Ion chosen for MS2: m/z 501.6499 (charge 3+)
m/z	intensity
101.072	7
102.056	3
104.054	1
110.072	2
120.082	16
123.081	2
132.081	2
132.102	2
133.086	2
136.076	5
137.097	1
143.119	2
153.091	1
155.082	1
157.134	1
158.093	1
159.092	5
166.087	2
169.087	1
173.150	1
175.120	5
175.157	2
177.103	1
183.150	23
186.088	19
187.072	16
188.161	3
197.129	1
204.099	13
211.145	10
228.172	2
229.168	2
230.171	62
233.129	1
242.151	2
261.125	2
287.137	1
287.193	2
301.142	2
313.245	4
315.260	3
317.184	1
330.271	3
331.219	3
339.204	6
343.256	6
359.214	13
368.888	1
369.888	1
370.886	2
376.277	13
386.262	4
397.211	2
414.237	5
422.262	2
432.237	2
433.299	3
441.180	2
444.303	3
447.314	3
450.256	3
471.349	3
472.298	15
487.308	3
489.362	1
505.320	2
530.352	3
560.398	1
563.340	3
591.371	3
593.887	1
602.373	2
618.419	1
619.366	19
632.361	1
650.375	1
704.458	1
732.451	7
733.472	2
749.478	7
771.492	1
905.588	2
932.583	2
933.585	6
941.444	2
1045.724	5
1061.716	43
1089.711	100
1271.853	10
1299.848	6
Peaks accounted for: 1089.711 (b5), 230.171 (intact tag), 1061.716 (a5), 186.088 (y2-H2O), 619.366 (b3), 120.082 (imm F), 187.072 (y2-NH3), 472.298 (b2), 204.099 (y2), 359.214 (b1), 1271.853 (a7), 101.072 (imm Q), 732.451 (b4), 1299.848 (b7), 339.204 (internal PIQ), 414.237 (y4), 444.303 (a2), 591.371 (a3), 102.056 (imm E), 331.219 (a1), 397.211 (y4-NH3), 593.887 (b6²⁺), 618.419 (internal FLK(+229.16)), 771.492 (y5), 317.184 (y3), 704.458 (a4)
Best match: (+229.16)-EIFLK(+229.16)PIQG, 0.99
Modified residues: a TMT 6/10/11-plex tag on the N-terminus and a TMT 6/10/11-plex tag on K5
Intensity explained: 66%
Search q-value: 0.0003
Protein: OmpA family protein (H16_A2944, Q0K7K1)
Protein positions: 204-212
Organism: Cupriavidus necator
Measured neutral mass: 1501.928 Da
Specificity: one end was not made by the enzyme
Stretches of unproven order: Q8-G9

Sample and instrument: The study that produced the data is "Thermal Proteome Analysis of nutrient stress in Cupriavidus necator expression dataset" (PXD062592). Material from Cupriavidus necator H16 was analysed. Conditions of this sample: strain: H16; material: cells. The proteins underwent trypsin digestion. Note that the instrument was Q Exactive. Note that fragments of known charge are reported as if singly charged.